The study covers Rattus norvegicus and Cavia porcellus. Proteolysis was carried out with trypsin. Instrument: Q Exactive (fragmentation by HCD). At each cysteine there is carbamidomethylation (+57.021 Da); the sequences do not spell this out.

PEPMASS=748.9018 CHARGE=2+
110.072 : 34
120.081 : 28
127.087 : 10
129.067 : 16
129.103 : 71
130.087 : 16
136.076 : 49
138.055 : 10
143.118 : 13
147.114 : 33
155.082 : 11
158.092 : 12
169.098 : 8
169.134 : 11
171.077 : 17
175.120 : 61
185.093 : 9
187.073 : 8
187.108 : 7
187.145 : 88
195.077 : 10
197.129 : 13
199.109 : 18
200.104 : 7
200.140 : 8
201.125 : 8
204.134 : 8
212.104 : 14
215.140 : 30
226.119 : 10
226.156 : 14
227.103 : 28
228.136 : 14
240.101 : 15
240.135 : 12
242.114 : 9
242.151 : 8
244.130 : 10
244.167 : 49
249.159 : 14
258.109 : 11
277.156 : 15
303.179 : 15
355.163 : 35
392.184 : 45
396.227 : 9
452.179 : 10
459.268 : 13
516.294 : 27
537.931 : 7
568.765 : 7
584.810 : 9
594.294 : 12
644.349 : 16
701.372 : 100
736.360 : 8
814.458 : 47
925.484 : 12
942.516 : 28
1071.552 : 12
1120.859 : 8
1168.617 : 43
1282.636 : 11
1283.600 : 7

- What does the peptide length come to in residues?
  A total of 14 residues.

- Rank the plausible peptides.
  TLNPEQLGQGGVQR
Estimated confidence: 0.99

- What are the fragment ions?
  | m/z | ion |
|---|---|
| 701.372 | y7 |
| 187.145 | a2 |
| 175.120 | y1 |
| 814.458 | y8 |
| 1168.617 | y11 |
| 355.163 | PEQ internal |
| 215.140 | b2 |
| 942.516 | y9 |
| 227.103 | PE internal |
| 516.294 | y5 |
| 199.109 | PE-CO internal |
| 644.349 | y6 |
| 240.101 | EQ-H2O internal |
| 303.179 | y2 |
| 212.104 | NP internal |
| 228.136 | LN internal |
| 459.268 | y4 |
| 197.129 | b2-H2O |
| 158.092 | y1-NH3 |
| 925.484 | y9-NH3 |
| 1071.552 | y10 |
| 258.109 | EQ internal |
| 584.810 | y11++ |
| 200.140 | LN-CO internal |
| 242.151 | QL internal |

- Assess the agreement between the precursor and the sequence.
  With a calculated m/z of 748.8944, the error comes to +9.8 ppm.

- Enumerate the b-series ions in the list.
  b2.